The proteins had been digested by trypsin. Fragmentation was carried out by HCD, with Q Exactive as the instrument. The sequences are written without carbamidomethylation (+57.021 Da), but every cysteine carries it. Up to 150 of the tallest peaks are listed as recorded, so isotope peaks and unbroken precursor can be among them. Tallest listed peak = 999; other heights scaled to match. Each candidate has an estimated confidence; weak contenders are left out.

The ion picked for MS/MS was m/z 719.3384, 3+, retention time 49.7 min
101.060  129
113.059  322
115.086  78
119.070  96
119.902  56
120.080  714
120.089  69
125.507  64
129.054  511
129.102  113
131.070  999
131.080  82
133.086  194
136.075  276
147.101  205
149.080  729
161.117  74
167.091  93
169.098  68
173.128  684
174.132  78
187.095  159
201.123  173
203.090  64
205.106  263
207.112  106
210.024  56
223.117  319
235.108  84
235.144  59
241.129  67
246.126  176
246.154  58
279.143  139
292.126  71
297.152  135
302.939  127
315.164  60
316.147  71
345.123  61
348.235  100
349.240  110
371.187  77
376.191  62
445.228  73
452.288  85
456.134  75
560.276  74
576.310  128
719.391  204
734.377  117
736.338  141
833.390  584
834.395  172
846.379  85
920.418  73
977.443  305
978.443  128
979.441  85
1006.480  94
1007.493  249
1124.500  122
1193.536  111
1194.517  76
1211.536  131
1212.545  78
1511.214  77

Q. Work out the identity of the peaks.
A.
120.080 imm. F
173.128 a2
174.132 a2 iso1
201.123 b2
292.126 internal-SFG
297.152 internal-SIN-H2O
315.164 internal-SIN
316.147 b3
345.123 internal-SPC
376.191 y3
576.310 y5
736.338 y6
833.390 y7
834.395 y7 iso1
846.379 b8
920.418 y8
977.443 y9
978.443 y9 iso1
979.441 y9 iso2
1124.500 y10
1193.536 y11-H2O
1194.517 y11-NH3
1211.536 y11
1212.545 y11 iso1

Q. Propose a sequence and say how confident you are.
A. SIDSNSEIVSFGSPCSINSR [very strong, 99%]

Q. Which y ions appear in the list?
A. y3, y5, y6, y7, y8, y9, y10 and y11.

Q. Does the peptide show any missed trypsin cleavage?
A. Missed cleavages: none.

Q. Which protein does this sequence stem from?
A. Leukemia inhibitory factor receptor (LIFR, P42702), residues 1047 to 1066.

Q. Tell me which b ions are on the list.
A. b2, b3 and b8.